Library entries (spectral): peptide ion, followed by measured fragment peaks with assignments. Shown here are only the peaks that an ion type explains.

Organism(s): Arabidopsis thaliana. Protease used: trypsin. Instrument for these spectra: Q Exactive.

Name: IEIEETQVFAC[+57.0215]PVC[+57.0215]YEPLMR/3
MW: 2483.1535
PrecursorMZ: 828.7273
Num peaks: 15
357.157 5 internal C[+57.0215]PV
516.298 14 y4+
582.783 22 y9++
614.308 5 b5+
808.401 22 y6+
825.397 8 b7-H2O+
843.401 9 b7+
924.453 5 b8-H2O+
942.475 26 b8+
968.431 55 y7+
1067.507 17 y8+
1089.562 8 b9+
1164.555 100 y9+
1324.580 23 y10+
1395.614 10 y11+
Probability: 99%

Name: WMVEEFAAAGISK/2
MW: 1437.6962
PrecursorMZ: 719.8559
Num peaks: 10
404.256 22 y4+
417.194 8 b3+
475.292 19 y5+
546.324 18 y6+
617.360 19 y7+
764.439 29 y8+
893.474 25 y9+
1022.516 69 y10+
1121.584 100 y11+
1252.625 29 y12+
Probability: 99%

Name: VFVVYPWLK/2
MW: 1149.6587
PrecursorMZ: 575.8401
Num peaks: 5
397.223 32 internal PWL
543.331 100 y4+
706.394 54 y5+
805.464 67 y6+
904.528 56 y7+
Probability: 99%